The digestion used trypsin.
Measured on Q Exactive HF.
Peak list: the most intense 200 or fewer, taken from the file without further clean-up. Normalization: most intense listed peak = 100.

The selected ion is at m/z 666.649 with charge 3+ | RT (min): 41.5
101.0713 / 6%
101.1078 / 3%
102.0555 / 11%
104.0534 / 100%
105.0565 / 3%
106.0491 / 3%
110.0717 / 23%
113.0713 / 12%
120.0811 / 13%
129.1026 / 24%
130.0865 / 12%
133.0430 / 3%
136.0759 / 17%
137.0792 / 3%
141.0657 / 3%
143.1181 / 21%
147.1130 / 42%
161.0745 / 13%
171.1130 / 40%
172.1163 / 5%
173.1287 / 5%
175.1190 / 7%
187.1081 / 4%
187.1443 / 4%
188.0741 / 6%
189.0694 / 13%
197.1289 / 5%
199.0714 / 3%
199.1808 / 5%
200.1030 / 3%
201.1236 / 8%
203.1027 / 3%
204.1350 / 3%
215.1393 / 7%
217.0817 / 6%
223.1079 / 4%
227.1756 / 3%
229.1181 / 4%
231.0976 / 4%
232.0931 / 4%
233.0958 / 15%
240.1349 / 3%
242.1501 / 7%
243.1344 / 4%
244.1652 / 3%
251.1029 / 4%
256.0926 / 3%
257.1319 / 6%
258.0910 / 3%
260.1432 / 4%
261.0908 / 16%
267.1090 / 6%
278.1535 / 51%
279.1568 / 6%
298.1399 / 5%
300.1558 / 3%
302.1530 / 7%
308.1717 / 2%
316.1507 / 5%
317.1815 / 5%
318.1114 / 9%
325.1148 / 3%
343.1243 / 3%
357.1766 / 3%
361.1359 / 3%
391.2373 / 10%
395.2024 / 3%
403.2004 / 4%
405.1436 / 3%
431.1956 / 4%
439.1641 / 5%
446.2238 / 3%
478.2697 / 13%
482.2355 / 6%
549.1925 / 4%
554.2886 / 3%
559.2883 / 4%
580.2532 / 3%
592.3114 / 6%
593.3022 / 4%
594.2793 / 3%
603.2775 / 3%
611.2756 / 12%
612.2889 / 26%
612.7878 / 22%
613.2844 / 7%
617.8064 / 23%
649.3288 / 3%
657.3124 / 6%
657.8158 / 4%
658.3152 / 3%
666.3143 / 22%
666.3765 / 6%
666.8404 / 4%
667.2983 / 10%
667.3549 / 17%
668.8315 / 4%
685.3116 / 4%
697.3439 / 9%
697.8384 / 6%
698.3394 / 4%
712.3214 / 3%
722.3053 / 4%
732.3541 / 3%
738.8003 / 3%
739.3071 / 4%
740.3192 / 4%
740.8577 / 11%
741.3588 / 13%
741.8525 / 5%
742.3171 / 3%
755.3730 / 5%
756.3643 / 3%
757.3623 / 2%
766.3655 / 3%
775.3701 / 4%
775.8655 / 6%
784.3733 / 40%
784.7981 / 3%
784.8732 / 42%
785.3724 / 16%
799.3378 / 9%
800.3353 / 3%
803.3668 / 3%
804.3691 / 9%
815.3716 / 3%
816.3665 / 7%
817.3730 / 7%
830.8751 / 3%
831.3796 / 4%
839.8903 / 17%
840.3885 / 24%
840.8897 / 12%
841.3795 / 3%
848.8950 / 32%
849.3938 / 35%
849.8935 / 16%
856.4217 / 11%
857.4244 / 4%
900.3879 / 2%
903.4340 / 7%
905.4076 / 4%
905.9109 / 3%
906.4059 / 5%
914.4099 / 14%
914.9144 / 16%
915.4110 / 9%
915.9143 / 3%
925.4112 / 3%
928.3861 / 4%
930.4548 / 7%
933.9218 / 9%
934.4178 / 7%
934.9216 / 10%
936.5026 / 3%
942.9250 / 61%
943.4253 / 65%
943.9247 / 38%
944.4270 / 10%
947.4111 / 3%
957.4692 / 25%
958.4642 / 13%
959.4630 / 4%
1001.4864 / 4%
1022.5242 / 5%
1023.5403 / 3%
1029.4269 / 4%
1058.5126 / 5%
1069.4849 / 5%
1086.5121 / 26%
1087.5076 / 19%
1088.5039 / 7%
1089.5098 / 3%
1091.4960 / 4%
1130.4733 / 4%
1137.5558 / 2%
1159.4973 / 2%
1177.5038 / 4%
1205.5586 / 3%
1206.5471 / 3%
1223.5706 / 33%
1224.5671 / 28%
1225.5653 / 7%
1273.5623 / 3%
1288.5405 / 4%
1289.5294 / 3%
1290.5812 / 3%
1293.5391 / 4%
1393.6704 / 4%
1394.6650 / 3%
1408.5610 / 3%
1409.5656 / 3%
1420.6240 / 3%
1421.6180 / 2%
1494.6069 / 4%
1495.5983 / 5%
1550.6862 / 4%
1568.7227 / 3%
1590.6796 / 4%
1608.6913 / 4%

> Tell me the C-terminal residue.
K, that is, lysine.

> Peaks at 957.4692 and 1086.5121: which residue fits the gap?
Between the peaks lies a gap of 129.0429, matching glutamate (E), for which the residue mass is 129.0426.

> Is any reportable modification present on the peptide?
No.

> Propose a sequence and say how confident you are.
1. LGMESSGLHETTYNSIMK: 99%

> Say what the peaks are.
104.0534 is M immonium; 943.4253 is y_17++ M+1; 942.9250 is y_17++; 278.1535 is y_2; 147.1130 is y_1; 784.8732 is y_14++ M+1; 171.1130 is b_2; 784.3733 is y_14++; 943.9247 is y_17++ M+2; 849.3938 is y_15++ M+1; 1223.5706 is y_10; 848.8950 is y_15++; 1224.5671 is y_10 M+1; 612.2889 is y_10++; 1086.5121 is y_9; 957.4692 is y_8; 129.1026 is y_1-H2O; 840.3885 is y_15-NH3++; 110.0717 is H immonium; 612.7878 is y_10++ M+1; 143.1181 is a_2; 1087.5076 is y_9 M+1; 136.0759 is Y immonium; 839.8903 is y_15-H2O++; 849.8935 is y_15++ M+2; 261.0908 is int ME; 914.9144 is y_16++ M+1; 785.3724 is y_14++ M+2; 233.0958 is int ME-CO; 914.4099 is y_16++; 189.0694 is int GM; 741.3588 is y_13++ M+1; 161.0745 is int GM-CO; 958.4642 is y_8 M+1; 478.2697 is y_4; 840.8897 is y_15-NH3++ M+1; 130.0865 is y_1-NH3; 740.8577 is y_13++; 102.0555 is E immonium; 856.4217 is y_7; 944.4270 is y_17++ M+3; 391.2373 is y_3; 934.9216 is y_17-H2O++ M+2; 697.3439 is y_12++; 318.1114 is int GME; 933.9218 is y_17-H2O++; 915.4110 is y_16++ M+2; 201.1236 is int SI; 1088.5039 is y_9 M+2; 613.2844 is y_10++ M+2; 302.1530 is b_3; 1225.5653 is y_10 M+2; 934.4178 is y_17-H2O++ M+1; 592.3114 is y_5; 279.1568 is y_2 M+1; 217.0817 is int ES; 267.1090 is int HE; 775.8655 is y_14-NH3++; 1069.4849 is y_9-NH3; 906.4059 is y_16-H2O++ M+2; 172.1163 is b_2 M+1; 173.1287 is int SI-CO; 755.3730 is y_6; 668.8315 is y_11++; 260.1432 is y_2-H2O; 232.0931 is int SSG; 959.4630 is y_8 M+2; 231.0976 is int ET; 403.2004 is a_4; 431.1956 is b_4; 1393.6704 is y_12; 775.3701 is b_8; 905.4076 is y_16-H2O++; 857.4244 is y_7 M+1; 1590.6796 is b_15-NH3; 199.0714 is int ES-H2O; 105.0565 is M immonium M+1; 361.1359 is int ESSG; 915.9143 is y_16++ M+3; 1205.5586 is y_10-H2O; 101.1078 is K immonium; 203.1027 is int TT; 905.9109 is y_16-H2O++ M+1; 1206.5471 is y_10-NH3; 405.1436 is int GMES; 137.0792 is Y immonium M+1; 1394.6650 is y_12 M+1; 395.2024 is int SGLH; 1089.5098 is y_9 M+3; 308.1717 is int GLH

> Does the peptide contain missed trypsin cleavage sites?
Zero missed sites.

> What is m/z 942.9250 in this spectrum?
The peak at m/z 942.9250 comes from y_17++, that is, the last 17 residues (GMESSGLHETTYNSIMK), charge 2+.